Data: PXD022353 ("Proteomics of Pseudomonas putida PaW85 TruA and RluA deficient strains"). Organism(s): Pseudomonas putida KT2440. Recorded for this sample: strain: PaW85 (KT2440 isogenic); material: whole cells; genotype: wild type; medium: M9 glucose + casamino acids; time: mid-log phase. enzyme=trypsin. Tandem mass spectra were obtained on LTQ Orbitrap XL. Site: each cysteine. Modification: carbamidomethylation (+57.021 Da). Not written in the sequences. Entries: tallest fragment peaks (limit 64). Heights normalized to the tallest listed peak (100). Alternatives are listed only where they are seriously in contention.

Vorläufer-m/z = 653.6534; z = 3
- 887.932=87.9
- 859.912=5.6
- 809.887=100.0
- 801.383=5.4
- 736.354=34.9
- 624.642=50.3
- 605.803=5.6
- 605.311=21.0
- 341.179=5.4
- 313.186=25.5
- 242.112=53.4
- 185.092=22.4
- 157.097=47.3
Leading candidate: SPGVFFDHDRGKTHSSGK
ID confidence: 0.90
PTMs: none; Molecular formula: C85H127N27O27; Theoretical neutral mass: 1957.9395 Da; Error: -0.6 ppm; Share of listed intensity explained: 96%; Bond coverage: 6 of 17; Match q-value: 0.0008; Protein: DNA-directed RNA polymerase subunit beta (rpoB, Q88QP2); Position in protein: 156-173; Residues the ladder does not order: F6-D7, H8-K18
Peak annotations:
a2: 157.097
b2: 185.092
b3: 242.112
a4: 313.186
b4: 341.179
y11++: 605.311
y17+++: 624.642
y13++: 736.354
y14++: 809.887
y16++: 887.932